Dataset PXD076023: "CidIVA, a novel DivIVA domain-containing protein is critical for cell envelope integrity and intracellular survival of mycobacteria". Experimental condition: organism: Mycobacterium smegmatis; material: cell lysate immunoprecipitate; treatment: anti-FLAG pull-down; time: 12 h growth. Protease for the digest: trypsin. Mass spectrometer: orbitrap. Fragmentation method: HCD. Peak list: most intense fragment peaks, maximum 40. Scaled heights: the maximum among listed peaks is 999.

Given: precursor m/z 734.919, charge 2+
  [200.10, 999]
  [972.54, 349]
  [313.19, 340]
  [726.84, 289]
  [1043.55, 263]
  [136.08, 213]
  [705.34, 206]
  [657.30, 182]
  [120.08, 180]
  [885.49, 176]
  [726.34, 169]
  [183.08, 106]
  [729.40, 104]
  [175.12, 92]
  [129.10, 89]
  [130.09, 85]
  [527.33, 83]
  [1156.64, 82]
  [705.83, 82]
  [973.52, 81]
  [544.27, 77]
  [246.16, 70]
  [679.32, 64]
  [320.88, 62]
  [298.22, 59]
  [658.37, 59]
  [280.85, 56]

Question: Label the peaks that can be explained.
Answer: 200.10 is b2, 972.54 is y10, 313.19 is b3, 1043.55 is y11, 885.49 is y9, 183.08 is b2-17, 729.40 is y7, 175.12 is y1, 527.33 is y5, 1156.64 is y12, 658.37 is y6

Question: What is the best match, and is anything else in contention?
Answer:
  AQILASGVAMPAALR [secure, 99%]

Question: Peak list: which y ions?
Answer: y1, y5, y6, y7, y9, y10, y11 and y12.

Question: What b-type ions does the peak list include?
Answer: b2 and b3.